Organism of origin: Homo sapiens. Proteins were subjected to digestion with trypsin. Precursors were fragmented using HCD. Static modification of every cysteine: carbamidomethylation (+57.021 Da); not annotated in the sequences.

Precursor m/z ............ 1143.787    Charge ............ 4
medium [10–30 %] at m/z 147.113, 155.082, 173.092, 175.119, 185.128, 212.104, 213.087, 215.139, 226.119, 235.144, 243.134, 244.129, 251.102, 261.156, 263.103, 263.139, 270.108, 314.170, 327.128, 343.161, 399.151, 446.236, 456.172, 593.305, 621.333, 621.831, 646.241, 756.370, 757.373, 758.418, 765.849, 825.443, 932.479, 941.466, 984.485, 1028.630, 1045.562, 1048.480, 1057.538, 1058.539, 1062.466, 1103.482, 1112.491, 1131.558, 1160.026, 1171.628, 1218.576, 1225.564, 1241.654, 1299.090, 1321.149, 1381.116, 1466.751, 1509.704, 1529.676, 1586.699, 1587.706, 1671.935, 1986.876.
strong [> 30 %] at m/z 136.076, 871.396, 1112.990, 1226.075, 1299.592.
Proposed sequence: VYYSPGPKDEDEDYIVDHTIIM[+15.9949]YLIGPDGEFLDYFGQNK
Certainty: good, 90%
Mods: oxidation on M22
Chemical formula: C210H299N45O68S
Calculated mass: 4571.1043 Da
Share of listed intensity explained: 54%
Cleavages seen: 13 of 38
Source protein: Protein SCO1 homolog, mitochondrial (SCO1, O75880)
Protein's organism: Homo sapiens
Matched peaks: {"147.113": "y1", "261.156": "y2", "446.236": "y4", "593.305": "y5", "756.370": "y6", "871.396": "y7", "984.485": "y8", "1131.558": "y9", "1586.699": "y14", "263.139": "b2", "1112.491": "b19^2", "1225.564": "b21^2", "1299.090": "b22^2", "244.129": "y2-NH3", "1299.592": "y11-H2O", "1103.482": "b19-H2O^2", "1160.026": "b20-H2O^2", "235.144": "a2", "155.082": "internal-PG", "213.087": "internal-PD", "215.139": "internal-TI", "251.102": "internal-YS", "270.108": "internal-GPD", "327.128": "internal-GPDG", "399.151": "internal-PDGE", "136.076": "immonium Y", "1112.990": "b19^2+i", "1587.706": "y14+i"}